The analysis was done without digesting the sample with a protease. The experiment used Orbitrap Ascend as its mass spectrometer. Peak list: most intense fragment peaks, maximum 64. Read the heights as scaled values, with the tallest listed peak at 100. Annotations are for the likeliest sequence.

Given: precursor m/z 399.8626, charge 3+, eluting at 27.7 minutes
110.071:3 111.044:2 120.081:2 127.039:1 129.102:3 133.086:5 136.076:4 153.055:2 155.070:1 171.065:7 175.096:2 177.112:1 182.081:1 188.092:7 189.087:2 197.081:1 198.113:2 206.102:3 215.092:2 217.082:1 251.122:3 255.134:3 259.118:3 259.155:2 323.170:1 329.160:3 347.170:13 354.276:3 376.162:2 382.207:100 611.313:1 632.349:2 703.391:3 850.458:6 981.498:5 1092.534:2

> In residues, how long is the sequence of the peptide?
The peptide is 10 residues long.

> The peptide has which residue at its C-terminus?
Tyrosine [Y].

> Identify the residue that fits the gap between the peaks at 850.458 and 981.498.
The distance between the peaks is 131.040, which fits the residue mass of methionine (M), 131.040.

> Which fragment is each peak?
  110.071 imm. H
  120.081 imm. F
  136.076 imm. Y
  182.081 y1
  189.087 a2
  217.082 b2
  376.162 y3
  632.349 y5
  703.391 y6
  850.458 y7
  981.498 y8
  1092.534 y9-H2O

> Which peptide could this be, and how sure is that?
#1 SEMFAKKHGY 0.99

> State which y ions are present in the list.
y1, y3, y5, y6, y7 and y8.

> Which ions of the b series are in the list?
b2.

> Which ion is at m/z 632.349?
m/z 632.349 is due to y5, that is, the last 5 residues (KKHGY), charge 1+.

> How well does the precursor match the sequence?
A theoretical m/z of 399.8622 puts the error at +1.0 ppm.